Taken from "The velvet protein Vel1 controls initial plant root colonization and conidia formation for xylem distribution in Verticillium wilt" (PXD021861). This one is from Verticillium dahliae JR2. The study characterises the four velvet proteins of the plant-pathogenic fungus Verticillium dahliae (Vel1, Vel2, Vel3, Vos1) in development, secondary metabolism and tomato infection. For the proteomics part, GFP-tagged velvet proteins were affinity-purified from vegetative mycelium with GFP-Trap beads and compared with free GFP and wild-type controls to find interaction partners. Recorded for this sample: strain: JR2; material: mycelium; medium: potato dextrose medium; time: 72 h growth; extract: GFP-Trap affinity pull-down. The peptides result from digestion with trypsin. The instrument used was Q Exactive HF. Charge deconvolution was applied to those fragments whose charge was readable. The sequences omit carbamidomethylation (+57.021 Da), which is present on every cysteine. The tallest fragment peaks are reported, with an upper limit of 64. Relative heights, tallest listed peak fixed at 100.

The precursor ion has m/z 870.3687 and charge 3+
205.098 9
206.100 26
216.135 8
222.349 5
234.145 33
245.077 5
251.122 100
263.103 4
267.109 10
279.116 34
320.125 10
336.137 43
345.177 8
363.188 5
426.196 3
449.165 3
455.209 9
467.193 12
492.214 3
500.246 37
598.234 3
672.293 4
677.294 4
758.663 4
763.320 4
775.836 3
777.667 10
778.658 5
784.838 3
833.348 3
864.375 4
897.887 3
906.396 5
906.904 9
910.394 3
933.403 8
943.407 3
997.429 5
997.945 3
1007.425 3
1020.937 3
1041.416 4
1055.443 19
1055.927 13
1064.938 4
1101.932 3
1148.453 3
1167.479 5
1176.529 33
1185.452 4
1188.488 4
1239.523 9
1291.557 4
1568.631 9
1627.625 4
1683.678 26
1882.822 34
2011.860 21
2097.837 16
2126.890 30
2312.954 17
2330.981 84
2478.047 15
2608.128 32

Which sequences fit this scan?
MFGFDEAKDNYDNAYRGDHESK 99%

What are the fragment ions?
ion	m/z
y2	234.145
y3	363.188
y4	500.246
y6	672.293
y10	1176.529
y11	1291.557
y13++	784.838
y14	1683.678
y15++	906.396
y16	1882.822
y17	2011.860
y18	2126.890
y19+++	758.663
y20	2330.981
y20+++	777.667
y21	2478.047
y21++	1239.523
b2	279.116
b3	336.137
b5	598.234
b9	1041.416
b18++	1055.443
b20++	1188.488
y2-H2O	216.135
y3-H2O	345.177
y13-H2O++	775.836
y14-H2O++	833.348
y15-NH3++	897.887
y16-NH3++	933.403
y17-H2O++	997.429
y20-H2O	2312.954
a2	251.122
parent-H2O+++	864.375
int. FG	205.098
int. DE	245.077
int. FD	263.103
int. HE	267.109
int. GFD	320.125
int. GFDE	449.165
int. FGFD	467.193
int. YRGD	492.214
y15++ isotope	906.904